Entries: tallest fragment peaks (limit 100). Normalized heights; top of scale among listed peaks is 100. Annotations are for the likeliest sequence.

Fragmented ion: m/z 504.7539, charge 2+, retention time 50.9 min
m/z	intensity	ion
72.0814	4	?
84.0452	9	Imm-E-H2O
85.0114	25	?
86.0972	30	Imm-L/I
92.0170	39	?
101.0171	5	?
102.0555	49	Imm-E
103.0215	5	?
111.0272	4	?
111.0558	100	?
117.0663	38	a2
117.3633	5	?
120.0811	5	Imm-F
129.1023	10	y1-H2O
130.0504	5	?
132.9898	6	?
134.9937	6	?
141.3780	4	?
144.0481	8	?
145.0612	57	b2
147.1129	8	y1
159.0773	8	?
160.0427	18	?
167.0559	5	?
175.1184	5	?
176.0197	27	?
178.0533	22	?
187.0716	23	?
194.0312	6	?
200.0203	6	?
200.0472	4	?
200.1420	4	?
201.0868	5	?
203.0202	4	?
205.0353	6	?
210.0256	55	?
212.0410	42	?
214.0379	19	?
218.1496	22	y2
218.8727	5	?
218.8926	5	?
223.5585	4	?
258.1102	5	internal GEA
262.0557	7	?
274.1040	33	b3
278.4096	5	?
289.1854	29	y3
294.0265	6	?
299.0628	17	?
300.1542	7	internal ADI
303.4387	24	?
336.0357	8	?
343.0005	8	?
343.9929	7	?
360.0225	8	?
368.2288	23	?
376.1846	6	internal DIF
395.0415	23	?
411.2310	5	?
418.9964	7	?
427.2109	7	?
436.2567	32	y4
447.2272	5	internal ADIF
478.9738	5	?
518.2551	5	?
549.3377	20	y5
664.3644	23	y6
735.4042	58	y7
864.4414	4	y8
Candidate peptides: {"SGEADIFAAK": "confident"}
Modified residues: none; Elemental formula: C44H69N11O16; Theoretical neutral mass: 1007.4924 Da; Precursor mass error: +0.9 ppm; Share of listed intensity explained: 41%; Protein's organism: Drosophila virilis; Observed mass: 1007.493 Da

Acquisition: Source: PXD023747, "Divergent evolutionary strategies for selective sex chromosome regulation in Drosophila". Sample: Drosophila virilis. The sample: treatment: FLAG-only control pull-down; extract: anti-FLAG affinity purification, on-bead tryptic digest. The protease here was trypsin. Data were collected with HCD fragmentation on Q Exactive HF.